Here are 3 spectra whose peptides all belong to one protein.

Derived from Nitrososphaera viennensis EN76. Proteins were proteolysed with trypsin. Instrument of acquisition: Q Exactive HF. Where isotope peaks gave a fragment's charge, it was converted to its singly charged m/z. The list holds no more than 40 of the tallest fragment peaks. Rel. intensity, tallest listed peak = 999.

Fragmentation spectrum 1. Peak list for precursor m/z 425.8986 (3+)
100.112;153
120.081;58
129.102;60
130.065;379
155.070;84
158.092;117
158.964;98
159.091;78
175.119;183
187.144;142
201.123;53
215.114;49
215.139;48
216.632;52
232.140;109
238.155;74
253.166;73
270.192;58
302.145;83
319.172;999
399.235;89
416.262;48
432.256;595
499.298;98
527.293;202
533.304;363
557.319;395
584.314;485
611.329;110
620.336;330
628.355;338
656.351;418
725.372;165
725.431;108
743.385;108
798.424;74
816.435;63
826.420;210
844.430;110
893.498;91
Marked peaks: y1-NH3 at 158.092, immonium W at 159.091, y1 at 175.119, internal-TL-CO at 187.144, internal-LS at 201.123, y2-NH3 at 215.114, internal-TL at 215.139, y4++ at 216.632, y2 at 232.140, b2-NH3 at 253.166, b2 at 270.192, y3-NH3 at 302.145, y3 at 319.172, b3 at 399.235, y4 at 432.256, y5 at 533.304, y6 at 620.336, a5 at 628.355, b5 at 656.351, b6-H2O at 725.372, b6 at 743.385, a7 at 816.435, b7-H2O at 826.420, b7 at 844.430
Likeliest peptide: LREWASTLSGR, 0.99

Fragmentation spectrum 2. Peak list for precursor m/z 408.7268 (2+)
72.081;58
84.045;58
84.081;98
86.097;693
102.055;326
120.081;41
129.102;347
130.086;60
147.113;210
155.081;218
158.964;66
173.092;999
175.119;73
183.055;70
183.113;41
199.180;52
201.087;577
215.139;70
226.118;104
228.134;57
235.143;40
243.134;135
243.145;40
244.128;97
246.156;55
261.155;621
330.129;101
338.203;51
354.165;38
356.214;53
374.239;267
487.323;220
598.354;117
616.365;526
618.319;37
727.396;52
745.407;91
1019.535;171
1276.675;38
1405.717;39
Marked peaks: immonium E-H2O at 84.045, immonium K-NH3 at 84.081, immonium L/I at 86.097, immonium E at 102.055, y1-H2O at 129.102, y1-NH3 at 130.086, y1 at 147.113, a2 at 173.092, b2 at 201.087, internal-EL-CO at 215.139, internal-IN at 228.134, internal-EL at 243.134, y2-H2O at 243.145, y2-NH3 at 244.128, y2 at 261.155, b3 at 330.129, y3 at 374.239, y4 at 487.323, y5-H2O at 598.354, y5 at 616.365, y6-H2O at 727.396, y6 at 745.407
Likeliest peptide: AEELINK, 0.99

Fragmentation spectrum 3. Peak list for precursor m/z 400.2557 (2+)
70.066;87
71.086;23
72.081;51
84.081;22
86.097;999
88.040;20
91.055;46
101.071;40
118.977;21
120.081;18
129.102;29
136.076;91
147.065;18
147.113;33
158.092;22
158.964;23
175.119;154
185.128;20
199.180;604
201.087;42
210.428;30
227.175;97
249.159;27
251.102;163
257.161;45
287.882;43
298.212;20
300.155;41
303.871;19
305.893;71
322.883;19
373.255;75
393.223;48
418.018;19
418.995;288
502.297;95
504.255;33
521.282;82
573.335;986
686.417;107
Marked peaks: immonium V at 72.081, immonium L/I at 86.097, y1-NH3 at 158.092, y1 at 175.119, internal-IA at 185.128, a2 at 199.180, internal-AE at 201.087, b2 at 227.175, y2-NH3 at 257.161, b3 at 298.212, internal-AEV at 300.155, y3 at 373.255, y4 at 502.297, y5 at 573.335, y6 at 686.417
Likeliest peptide: LIAEVVR, 0.99

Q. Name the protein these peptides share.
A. Archaeal thermosome (thsA, A0A060HVX6).

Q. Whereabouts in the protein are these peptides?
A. LIAEVVR (38-44), AEELINK (115-121), LREWASTLSGR (426-436).

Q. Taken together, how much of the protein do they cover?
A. Coverage = 25/554 residues = 5%.